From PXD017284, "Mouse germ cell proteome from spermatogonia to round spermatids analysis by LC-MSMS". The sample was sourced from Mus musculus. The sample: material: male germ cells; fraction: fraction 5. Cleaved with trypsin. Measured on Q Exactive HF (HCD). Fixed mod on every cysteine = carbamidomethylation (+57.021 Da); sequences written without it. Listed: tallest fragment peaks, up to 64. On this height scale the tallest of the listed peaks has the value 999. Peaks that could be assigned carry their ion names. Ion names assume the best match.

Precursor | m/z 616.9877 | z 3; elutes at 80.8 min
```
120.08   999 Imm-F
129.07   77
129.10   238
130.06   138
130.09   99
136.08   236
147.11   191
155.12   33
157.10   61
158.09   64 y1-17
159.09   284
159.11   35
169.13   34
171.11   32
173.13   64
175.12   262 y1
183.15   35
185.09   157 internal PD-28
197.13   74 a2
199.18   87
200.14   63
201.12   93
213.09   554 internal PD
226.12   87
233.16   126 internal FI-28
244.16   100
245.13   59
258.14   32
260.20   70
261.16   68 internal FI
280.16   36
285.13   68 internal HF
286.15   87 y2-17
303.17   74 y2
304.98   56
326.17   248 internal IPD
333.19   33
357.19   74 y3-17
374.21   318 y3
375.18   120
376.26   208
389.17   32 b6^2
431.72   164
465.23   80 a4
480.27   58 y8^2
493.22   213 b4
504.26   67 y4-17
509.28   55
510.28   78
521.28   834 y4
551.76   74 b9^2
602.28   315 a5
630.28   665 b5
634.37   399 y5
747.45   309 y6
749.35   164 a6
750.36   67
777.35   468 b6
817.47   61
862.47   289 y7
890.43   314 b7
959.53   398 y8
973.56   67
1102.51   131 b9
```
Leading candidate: (-17.03)-QIMHHFIPDLLFAQR
Probability: 99%
Alternative assignments: nothing close
PTMs: cyclisation to pyroglutamate on the N-terminus
Elemental formula: C87H129N23O20S
Error: -5.0 ppm
Source protein: Paired amphipathic helix protein Sin3a (Sin3a, Q60520)
Observed mass: 1847.941 Da